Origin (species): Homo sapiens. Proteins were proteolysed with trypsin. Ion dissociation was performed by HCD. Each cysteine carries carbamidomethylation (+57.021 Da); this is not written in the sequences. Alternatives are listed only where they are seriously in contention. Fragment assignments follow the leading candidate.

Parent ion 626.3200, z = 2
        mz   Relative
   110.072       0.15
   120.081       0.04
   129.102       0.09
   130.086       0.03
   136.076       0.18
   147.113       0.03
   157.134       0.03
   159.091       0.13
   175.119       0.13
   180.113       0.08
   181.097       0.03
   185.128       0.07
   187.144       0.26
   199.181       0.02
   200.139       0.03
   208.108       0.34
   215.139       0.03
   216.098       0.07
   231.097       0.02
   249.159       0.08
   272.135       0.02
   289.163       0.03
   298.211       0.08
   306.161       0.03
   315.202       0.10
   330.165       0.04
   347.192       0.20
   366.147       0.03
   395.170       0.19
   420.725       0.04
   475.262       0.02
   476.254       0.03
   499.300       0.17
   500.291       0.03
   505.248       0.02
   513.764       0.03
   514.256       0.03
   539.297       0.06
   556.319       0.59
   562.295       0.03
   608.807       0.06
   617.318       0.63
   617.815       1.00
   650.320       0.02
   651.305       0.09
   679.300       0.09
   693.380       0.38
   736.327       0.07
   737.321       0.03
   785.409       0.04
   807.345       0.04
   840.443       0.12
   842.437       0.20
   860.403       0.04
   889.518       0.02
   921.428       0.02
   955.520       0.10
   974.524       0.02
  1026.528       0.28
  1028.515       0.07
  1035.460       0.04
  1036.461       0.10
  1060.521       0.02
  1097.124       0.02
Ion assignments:
- y1+, 175.119
- y2+, 289.163
- y4+, 499.300
- y5+, 556.319
- y6+, 693.380
- y6++, 347.192
- y7+, 840.443
- y7++, 420.725
- y8+, 1026.528
- y8++, 513.764
- y9++, 562.295
- y2-NH3+, 272.135
- y5-NH3+, 539.297
- y8-NH3++, 505.248
- b2-H2O+, 208.108
- b3-NH3+, 395.170
- b5-NH3+, 679.300
- b6-NH3+, 736.327
- prec-H2O++, 617.318
- prec-NH3++, 617.815
- imm(H), 110.072
- imm(F), 120.081
- imm(W), 159.091
Peptide: QPWFHGPLNR (0.99)
Chemical formula: C59H82N18O13
Precursor mass error: -4.3 ppm
Protein match: SH2 domain-containing adapter protein D (SHD, Q96IW2)
Taxon: Homo sapiens
Neutral mass: 1250.625 Da
Order taken from the database: P7-L8